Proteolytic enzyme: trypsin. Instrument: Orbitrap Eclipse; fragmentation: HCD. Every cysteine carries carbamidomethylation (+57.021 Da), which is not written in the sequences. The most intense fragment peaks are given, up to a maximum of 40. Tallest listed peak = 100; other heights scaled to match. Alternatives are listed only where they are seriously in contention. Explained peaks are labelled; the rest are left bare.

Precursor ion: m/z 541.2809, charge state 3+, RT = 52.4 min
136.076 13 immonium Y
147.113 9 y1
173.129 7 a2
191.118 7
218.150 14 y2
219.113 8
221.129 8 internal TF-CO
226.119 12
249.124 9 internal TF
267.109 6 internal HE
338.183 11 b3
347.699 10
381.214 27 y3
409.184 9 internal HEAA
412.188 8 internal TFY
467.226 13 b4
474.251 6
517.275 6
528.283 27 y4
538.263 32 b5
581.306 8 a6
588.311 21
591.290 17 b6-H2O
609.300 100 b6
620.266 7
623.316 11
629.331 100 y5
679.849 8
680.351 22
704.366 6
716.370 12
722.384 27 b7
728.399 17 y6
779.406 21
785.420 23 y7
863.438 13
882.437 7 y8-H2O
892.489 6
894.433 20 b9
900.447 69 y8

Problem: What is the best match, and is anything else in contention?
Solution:
  TVHEAALN[Deamidated]GVTFYAK: 99%